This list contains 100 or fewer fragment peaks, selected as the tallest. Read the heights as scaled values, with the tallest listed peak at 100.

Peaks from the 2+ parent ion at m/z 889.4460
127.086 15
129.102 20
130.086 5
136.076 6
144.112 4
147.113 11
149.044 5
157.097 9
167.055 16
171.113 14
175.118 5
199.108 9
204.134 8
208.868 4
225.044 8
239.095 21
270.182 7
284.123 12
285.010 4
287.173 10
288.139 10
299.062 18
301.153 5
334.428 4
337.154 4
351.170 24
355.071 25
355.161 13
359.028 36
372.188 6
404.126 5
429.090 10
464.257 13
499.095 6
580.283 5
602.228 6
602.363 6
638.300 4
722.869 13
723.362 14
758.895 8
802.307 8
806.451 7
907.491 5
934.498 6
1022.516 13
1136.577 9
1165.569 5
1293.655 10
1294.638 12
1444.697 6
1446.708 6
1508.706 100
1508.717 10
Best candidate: GVLPTC[+57.0215]QDTGTAIIM[+15.9949]GK
Confidence in the match: fairly confident, 90%
Other possibilities: GVLPTC[+57.0215]QDTGTALIM[+15.9949]GK, doubtful, 5%
The I/L forms fit the peaks equally well.
Modified residues: carbamidomethylation on C6 and oxidation on M15
Intensity explained: 40%
Cleavages seen: 9 of 16
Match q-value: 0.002
Neutral mass: 1776.877 Da
Annotated peaks (top candidate):
m/z 129.10: a2
m/z 130.09: y1-NH3
m/z 147.11: y1
m/z 157.10: b2
m/z 204.13: y2
m/z 270.18: b3
m/z 287.17: y3-CH4SO
m/z 351.17: y3
m/z 404.13: int C[+57.0215]QD
m/z 464.26: y4
m/z 602.23: int PTC[+57.0215]QD
m/z 806.45: y8
m/z 907.49: y9
m/z 1022.52: y10
m/z 1444.70: y14-CH4SO
m/z 1508.71: y14

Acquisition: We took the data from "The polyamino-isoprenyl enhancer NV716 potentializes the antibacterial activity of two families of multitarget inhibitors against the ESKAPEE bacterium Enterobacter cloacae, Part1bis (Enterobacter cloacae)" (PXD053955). Material from Enterobacter cloacae was analysed. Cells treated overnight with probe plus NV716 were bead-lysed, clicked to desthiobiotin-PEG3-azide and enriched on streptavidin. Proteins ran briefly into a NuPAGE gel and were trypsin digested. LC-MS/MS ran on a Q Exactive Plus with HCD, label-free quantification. Experimental condition: strain: ATCC 23355; material: cell lysate; extract: streptavidin enrichment of click-labelled proteins. Digestion was done with trypsin. Spectrometer: Q Exactive Plus. These are deconvoluted peaks, so an ion of higher charge, the precursor included, can appear at its 1+ m/z.